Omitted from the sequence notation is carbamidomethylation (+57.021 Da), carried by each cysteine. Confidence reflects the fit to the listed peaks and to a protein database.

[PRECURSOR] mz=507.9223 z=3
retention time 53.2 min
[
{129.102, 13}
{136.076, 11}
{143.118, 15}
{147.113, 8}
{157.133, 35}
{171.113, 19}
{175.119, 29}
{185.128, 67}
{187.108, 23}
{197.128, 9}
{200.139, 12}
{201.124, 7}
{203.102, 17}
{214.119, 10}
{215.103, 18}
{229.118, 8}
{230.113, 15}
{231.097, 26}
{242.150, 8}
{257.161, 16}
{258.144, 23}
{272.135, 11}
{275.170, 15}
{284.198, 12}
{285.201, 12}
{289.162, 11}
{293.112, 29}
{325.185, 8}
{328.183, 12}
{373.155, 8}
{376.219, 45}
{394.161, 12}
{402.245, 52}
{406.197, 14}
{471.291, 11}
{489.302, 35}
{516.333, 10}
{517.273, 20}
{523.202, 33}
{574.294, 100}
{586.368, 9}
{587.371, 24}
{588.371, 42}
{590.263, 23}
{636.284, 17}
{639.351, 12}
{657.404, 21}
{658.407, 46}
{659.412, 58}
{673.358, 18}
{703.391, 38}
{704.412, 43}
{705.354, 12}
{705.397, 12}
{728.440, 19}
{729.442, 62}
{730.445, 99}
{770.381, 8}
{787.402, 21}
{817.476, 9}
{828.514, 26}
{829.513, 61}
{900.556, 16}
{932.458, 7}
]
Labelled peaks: 175.12 y1 +R; 289.16 y2 +N; 402.25 y3 +I; 517.27 y4 +D; 574.29 y5 +G; 673.36 y6 +V; 787.40 y7 +N; 231.10 b2 +TE; 394.16 b3 +Y; 523.20 b4 +E; 636.28 b5 +I; 272.14 y2-NH3; 328.18 y6-H2O++; 770.38 y7-NH3; 203.10 a2; 406.20 internal YEI; 136.08 imm Y
Ranked matches: {"TEYEIVNVGDINR": 0.99}
PTMs: none | Elemental formula: C65H104N18O24 | Theoretical neutral mass: 1520.7471 Da | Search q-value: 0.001 | Species: Mycobacterium tuberculosis | Precursor neutral mass: 1520.745 Da | Stretches of unproven order: T1-E2
Probably mixed in: M(+15.99)NKAELIDVLTQK, 3+, precursor 506.94. Ions: 147.11 y1; 275.17 y2; 376.22 y3; 489.30 y4; 588.37 y5; 590.26 b5; 703.39 y6

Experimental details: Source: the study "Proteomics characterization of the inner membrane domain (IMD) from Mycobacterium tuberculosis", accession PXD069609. Taxon: Mycobacterium tuberculosis TBR27. Experimental condition: material: inner membrane domain fraction; medium: Middlebrook 7H9 with OADC. Proteolysis was carried out with trypsin. Instrument | Q Exactive.